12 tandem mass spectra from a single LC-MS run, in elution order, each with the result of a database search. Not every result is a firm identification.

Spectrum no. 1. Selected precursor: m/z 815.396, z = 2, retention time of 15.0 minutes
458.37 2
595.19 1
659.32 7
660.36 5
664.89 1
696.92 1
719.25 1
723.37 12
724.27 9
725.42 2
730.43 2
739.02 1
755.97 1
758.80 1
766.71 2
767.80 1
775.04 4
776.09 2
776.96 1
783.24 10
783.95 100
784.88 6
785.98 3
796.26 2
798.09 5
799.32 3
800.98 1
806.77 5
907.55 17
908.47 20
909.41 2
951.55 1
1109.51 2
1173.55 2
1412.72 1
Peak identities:
ion	m/z
y4	458.37
y9	907.55
b5 or y7	723.37
First choice: (+229.16)-SGSM(+15.99)DPSGAHPSVR
Confidence: 0.90

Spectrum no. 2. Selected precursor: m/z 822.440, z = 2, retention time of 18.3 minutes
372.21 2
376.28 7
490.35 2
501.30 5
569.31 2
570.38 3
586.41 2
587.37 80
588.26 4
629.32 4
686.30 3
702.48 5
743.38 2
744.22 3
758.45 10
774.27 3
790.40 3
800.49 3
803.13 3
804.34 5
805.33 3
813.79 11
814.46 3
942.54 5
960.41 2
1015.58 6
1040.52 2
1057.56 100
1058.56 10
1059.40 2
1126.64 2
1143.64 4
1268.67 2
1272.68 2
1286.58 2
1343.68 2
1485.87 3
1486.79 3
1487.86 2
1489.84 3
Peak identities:
ion	m/z
y1	376.28
y2	490.35
y3	587.37
y4	702.48
y7	1015.58
y8	1143.64
y9	1272.68
y10	1343.68
b2	372.21
b3	501.30
b4	629.32
b5	686.30
b6	814.46
b7	942.54
b8	1057.56
b10	1268.67
y3-H2O	569.31
y3-NH3	570.38
b8-NH3	1040.52
prec-H2O(2+)	813.79
y3+i	588.26
b8+i	1058.56
First choice: (+229.16)-AAEQGQQDPNK(+229.16)
Confidence: 0.99

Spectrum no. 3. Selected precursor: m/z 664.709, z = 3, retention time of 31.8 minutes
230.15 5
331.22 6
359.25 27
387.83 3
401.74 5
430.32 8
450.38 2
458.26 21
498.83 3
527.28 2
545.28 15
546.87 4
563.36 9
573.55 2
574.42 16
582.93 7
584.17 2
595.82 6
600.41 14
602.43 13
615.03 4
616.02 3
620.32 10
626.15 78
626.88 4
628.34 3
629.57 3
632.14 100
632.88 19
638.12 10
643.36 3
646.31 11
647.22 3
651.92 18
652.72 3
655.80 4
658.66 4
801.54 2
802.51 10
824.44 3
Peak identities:
ion	m/z
y3	574.42
y9(2+)	595.82
b3	802.51
b7(2+)	582.93
b8(2+)	626.15
y1-NH3	359.25
y4-H3PO4	643.36
y6-H3PO4	801.54
y9-H3PO4(2+)	546.87
prec-H3PO4(3+)	632.14
First choice: (+229.16)-SK(+229.16)QPPPASS(+79.97)PTK(+229.16)
Confidence: 0.80
Other contenders: (+229.16)-SK(+229.16)QPPPAS(+79.97)SPTK(+229.16) (confidence 0.15)
The peaks do not settle the modification site.

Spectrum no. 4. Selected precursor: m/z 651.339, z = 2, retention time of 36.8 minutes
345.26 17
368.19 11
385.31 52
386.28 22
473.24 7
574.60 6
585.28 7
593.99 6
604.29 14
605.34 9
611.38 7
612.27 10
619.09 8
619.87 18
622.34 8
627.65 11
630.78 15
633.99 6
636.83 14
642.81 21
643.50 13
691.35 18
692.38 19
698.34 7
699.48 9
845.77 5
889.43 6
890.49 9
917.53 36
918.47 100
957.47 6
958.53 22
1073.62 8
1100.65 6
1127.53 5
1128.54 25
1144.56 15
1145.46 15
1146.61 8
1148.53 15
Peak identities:
ion	m/z
y3	385.31
y5	611.38
y6	698.34
y8	957.47
b1	345.26
b2	473.24
b3	604.29
b4	691.35
b6	917.53
b8	1127.53
y3-NH3	368.19
a6	889.43
First choice: (+229.16)-DQMSPEPIR
Confidence: 0.99

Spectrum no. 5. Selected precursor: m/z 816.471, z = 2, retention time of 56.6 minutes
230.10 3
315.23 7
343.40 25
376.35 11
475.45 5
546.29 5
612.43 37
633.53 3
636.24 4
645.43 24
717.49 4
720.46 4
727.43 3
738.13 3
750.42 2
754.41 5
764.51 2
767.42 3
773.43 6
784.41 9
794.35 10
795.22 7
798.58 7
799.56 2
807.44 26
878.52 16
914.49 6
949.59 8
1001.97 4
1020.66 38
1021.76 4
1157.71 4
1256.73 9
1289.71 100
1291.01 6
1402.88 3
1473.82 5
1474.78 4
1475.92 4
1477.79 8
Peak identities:
ion	m/z
y1	376.35
y3	546.29
y4	633.53
y5	720.46
y7	878.52
y8	949.59
y9	1020.66
y12	1289.71
y12(2+)	645.43
b1	343.40
b4	612.43
b6	754.41
b11	1157.71
b12	1256.73
a1	315.23
y9+i	1021.76
First choice: (+229.16)-LPGDAAASSSAVK(+229.16)
Confidence: 0.99

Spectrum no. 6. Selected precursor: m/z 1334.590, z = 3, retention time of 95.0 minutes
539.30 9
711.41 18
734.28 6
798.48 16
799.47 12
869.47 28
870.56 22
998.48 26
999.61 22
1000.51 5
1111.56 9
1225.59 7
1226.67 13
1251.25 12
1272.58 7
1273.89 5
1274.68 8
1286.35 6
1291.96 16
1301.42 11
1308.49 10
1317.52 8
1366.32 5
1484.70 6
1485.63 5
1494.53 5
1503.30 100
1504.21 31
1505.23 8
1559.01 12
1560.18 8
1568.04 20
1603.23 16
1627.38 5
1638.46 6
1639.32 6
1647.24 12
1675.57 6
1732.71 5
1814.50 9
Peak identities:
ion	m/z
y2	539.30
y4	711.41
y5	798.48
y6	869.47
y7	998.48
y8	1111.56
y9	1225.59
y29(3+)	1291.96
b8	1272.58
b28(2+)	1732.71
b6-H2O	734.28
b10-H2O	1484.70
First choice: (+42.01)-SGWESYYK(+229.16)TEGDEEAEEEQEENLEASGDYK(+229.16)
Confidence: 0.90

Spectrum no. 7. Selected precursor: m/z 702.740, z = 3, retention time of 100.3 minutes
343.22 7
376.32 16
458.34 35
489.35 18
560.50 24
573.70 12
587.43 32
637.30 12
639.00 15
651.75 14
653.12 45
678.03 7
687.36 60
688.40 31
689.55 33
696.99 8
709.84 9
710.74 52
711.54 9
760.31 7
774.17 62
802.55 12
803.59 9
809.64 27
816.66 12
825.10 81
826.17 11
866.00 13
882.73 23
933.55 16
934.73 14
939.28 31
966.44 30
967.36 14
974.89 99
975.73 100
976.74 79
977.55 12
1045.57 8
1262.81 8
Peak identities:
ion	m/z
y1	376.32
y2	489.35
y3	560.50
y4	689.55
y5	802.55
y6	933.55
y8(2+)	710.74
y10(2+)	825.10
y11(2+)	882.73
b1	343.22
b2	458.34
b4	687.36
b6(2+)	587.43
b7(2+)	653.12
b9(2+)	774.17
b10(2+)	809.64
b11(2+)	866.00
prec-H2O(3+)	696.99
b4+i	688.40
First choice: (+229.16)-LDNDK(+229.16)EMLEALK(+229.16)
Confidence: 0.99

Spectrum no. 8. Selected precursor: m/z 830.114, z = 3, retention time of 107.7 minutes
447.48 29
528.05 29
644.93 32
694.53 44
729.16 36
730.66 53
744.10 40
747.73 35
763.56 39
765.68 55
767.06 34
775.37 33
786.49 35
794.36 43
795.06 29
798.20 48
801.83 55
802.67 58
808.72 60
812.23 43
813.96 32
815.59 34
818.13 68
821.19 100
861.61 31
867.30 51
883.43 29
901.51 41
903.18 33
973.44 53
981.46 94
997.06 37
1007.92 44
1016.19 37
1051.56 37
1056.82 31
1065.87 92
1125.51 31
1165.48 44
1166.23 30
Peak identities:
ion	m/z
y8	786.49
y9	901.51
b7(2+)	528.05
b8	1125.51
b11(2+)	730.66
b13(2+)	794.36
b17(2+)	973.44
y9-H2O	883.43
b19(2+) or y21(2+)	1065.87
First choice: (+229.16)-QLQELNVAYNGAGDTAALALAR
Confidence: 0.60

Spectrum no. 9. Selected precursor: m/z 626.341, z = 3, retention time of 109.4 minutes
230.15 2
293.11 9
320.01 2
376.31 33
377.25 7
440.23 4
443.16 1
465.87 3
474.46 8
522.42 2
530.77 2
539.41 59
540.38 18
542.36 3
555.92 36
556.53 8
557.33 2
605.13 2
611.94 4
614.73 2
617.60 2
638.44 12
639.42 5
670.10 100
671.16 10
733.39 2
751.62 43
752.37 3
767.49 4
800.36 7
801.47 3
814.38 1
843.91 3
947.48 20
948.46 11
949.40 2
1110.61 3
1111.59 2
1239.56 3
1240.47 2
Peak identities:
ion	m/z
y1	376.31
y3	638.44
y4	767.49
b3	542.36
b5	800.36
b6	947.48
b6(2+)	474.46
b7	1110.61
b7(2+)	555.92
b8	1239.56
b9(2+)	670.10
b10(2+)	751.62
y2 or y6(2+)	539.41
y1+i	377.25
y3+i	639.42
b5+i	801.47
b6+i	948.46
b7+i	1111.59
b8+i	1240.47
First choice: (+229.16)-VNVEEFYEVYK(+229.16)
Confidence: 0.99

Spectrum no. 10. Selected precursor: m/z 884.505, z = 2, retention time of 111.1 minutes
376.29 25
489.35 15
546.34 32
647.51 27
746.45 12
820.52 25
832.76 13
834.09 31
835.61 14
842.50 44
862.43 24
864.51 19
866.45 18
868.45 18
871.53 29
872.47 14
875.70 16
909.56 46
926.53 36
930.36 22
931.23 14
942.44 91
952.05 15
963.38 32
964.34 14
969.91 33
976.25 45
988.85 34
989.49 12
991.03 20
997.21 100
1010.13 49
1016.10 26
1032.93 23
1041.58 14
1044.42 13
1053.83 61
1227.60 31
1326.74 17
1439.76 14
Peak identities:
ion	m/z
y1	376.29
y6	926.53
y7	1041.58
y8	1227.60
y9	1326.74
y10	1439.76
b5	842.50
prec-H2O(2+)	875.70
First choice: (+229.16)-VIVWDSFTTNK(+229.16)
Confidence: 0.99

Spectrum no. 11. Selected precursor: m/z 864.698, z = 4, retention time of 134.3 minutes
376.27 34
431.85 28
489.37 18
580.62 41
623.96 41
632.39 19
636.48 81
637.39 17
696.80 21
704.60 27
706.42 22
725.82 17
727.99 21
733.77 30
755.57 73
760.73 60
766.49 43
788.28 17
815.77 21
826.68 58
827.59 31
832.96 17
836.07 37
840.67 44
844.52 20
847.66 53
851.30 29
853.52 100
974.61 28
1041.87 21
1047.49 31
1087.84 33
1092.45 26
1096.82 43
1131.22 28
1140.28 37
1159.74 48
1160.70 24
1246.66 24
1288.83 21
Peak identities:
ion	m/z
y1	376.27
y2	489.37
y3	636.48
y5(2+)	431.85
y8	1159.74
y8(2+)	580.62
y9	1246.66
y9(2+)	623.96
b4	632.39
b8	1092.45
y5-H2O	844.52
b19-H2O(2+)	1096.82
b20-H2O(2+)	1140.28
b23-H2O(2+)	1288.83
prec-H3PO4(4+)	840.67
y3+i	637.39
y8+i	1160.70
First choice: (+229.16)-VSESPS(+79.97)PVTTNTPAQFASVSPTVPEFLK(+229.16)
Confidence: 0.70
Other contenders: (+229.16)-VSES(+79.97)PSPVTTNTPAQFASVSPTVPEFLK(+229.16) (confidence 0.10)
The peaks do not settle the modification site.

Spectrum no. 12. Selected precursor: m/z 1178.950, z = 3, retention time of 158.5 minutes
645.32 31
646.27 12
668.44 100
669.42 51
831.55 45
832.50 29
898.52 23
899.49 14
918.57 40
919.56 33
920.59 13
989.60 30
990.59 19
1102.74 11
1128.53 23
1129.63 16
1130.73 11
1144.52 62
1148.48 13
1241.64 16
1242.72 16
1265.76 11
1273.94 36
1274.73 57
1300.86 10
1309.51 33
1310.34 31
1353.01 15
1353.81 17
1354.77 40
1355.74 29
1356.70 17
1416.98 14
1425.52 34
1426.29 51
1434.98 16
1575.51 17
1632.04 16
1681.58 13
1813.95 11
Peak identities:
ion	m/z
y6	668.44
y7	831.55
y8	918.57
y9	989.60
y10	1102.74
b4	645.32
b7	898.52
b9	1128.53
b10	1241.64
b11	1354.77
b23(2+)	1273.94
b24(2+)	1309.51
b25(2+)	1353.01
b26-H2O(2+)	1425.52
b4+i	646.27
y6+i	669.42
y7+i	832.50
b7+i	899.49
y9+i	990.59
b9+i	1129.63
b11+i	1355.74
First choice: (+229.16)-DSVNPGVMVLLGC(+57.02)GALSSTC(+57.02)GQLASYPLALVR
Confidence: 0.90

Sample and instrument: Origin (species): Homo sapiens. The sample: fraction: 5. Proteins were proteolysed with trypsin. The measurements used Orbitrap Fusion Lumos as the mass spectrometer and CID for fragmentation. Low-resolution MS/MS; allow 0.5 m/z on fragment masses.